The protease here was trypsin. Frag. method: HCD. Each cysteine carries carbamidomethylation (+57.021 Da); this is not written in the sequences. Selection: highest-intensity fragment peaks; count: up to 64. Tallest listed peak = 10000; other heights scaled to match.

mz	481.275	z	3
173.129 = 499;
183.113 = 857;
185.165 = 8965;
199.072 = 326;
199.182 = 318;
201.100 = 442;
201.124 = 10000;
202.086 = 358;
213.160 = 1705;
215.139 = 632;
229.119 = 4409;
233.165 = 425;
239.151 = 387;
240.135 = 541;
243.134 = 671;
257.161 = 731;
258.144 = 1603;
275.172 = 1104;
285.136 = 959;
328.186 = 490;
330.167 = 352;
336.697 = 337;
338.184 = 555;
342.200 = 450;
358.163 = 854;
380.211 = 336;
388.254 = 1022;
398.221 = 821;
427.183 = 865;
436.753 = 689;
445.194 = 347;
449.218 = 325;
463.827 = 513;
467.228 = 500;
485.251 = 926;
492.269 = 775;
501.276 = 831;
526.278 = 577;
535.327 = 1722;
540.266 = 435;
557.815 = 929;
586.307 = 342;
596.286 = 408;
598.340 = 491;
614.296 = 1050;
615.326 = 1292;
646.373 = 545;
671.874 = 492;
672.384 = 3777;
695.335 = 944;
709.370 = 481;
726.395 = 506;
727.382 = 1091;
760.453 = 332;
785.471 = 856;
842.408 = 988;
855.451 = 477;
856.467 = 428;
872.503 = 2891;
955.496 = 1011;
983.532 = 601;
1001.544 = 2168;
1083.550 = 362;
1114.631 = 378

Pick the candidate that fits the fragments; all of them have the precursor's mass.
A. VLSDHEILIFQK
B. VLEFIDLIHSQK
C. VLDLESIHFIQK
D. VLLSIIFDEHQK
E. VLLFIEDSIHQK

Final answer: C, VLDLESIHFIQK.

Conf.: 99%
Matched peaks: 173.129 -> int(SI-CO), 183.113 -> int(SI-H2O), 185.165 -> a2, 201.124 -> int(SI), 213.160 -> b2, 215.139 -> int(LE-CO), 229.119 -> int(LD), 243.134 -> int(LE), 257.161 -> y2-H2O, 258.144 -> y2-NH3, 275.172 -> y2, 285.136 -> int(HF), 328.186 -> b3, 330.167 -> int(LES), 336.697 -> y5^2+, 338.184 -> int(SIH), 358.163 -> int(DLE), 388.254 -> y3, 398.221 -> int(IHF), 436.753 -> y7^2+, 445.194 -> int(DLES), 467.228 -> int(ESIH), 485.251 -> int(SIHF), 492.269 -> y8-H2O^2+, 501.276 -> y8^2+, 526.278 -> int(HFIQ), 535.327 -> y4, 557.815 -> y9^2+, 615.326 -> y10^2+, 671.874 -> y11^2+, 672.384 -> y5, 785.471 -> y6, 872.503 -> y7, 983.532 -> y8-H2O, 1001.544 -> y8, 1114.631 -> y9